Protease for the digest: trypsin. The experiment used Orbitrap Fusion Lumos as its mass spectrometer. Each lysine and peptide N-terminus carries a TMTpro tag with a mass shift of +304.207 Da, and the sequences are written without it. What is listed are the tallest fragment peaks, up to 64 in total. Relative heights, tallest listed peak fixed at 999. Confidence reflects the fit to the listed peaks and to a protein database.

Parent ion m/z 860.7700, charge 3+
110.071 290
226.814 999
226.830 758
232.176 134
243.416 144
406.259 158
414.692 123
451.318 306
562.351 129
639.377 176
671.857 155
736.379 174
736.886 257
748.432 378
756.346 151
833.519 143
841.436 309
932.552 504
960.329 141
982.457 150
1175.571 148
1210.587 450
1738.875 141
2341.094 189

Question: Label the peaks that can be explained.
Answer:
| m/z | ion |
|---|---|
| 451.318 | y1 +K |
| 639.377 | y3 +GM |
| 841.436 | y5 +SD |
| 756.346 | y10++ |
| 406.259 | b1 +T |
| 562.351 | b3 +VG |
| 748.432 | b4 +W |
| 932.552 | b6 +IA |
| 671.857 | b9++ +HWS |
| 736.379 | b10++ +E |
| 110.071 | immonium H |
| 736.886 | b10++ iso1 |

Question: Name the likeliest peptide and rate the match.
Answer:
1) TVGWIAHWSEMHSDGMK: 99%

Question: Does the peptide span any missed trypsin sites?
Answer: No missed sites.

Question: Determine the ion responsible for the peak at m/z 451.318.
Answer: m/z 451.318 represents y1, namely the last residue (K), charge 1+.

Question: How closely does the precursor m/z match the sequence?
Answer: The calculated value is m/z 860.7710, and the resulting error is -1.1 ppm.

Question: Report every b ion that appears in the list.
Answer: b1, b3, b4, b6, b9 and b10.